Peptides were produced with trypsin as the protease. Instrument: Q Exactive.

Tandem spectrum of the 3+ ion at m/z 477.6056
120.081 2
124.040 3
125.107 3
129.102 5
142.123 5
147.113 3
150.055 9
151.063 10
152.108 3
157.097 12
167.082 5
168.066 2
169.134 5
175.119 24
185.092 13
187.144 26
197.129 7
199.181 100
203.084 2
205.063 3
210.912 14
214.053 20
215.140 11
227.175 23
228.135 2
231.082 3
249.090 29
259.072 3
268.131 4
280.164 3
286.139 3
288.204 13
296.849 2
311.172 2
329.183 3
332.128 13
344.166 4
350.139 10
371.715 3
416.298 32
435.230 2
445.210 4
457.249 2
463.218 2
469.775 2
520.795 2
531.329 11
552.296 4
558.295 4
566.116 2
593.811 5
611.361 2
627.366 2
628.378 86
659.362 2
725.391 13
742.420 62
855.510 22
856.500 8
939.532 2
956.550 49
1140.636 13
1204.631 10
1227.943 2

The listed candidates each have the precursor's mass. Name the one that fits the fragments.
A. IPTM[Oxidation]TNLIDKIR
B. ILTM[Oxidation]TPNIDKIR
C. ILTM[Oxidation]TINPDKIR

Best fit: C

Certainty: firm, 99%
Explained peaks:
y1 175.119
y2 288.204
y3 416.298
y4 531.329
y5 628.378
y6 742.420
y6++ 371.715
y7 855.510
y8 956.550
y9++ 552.296
y10 1204.631
y11++ 659.362
b2 227.175
y6-NH3 725.391
y8-NH3 939.532
y8-H2O++ 469.775
y10-CH4SO 1140.636
y10-H2O++ 593.811
y11-CH4SO++ 627.366
b4-H2O 457.249
b5-H2O 558.295
a2 199.181
int(LT-CO) 187.144
int(LT-H2O) 197.129
int(LT) 215.140
int(IN) 228.135
int(TM[Oxidation]) 249.090
int(TIN-H2O) 311.172
int(TIN) 329.183
int(TM[Oxidation]T-H2O) 332.128
int(TM[Oxidation]T) 350.139
int(LTM[Oxidation]T) 463.218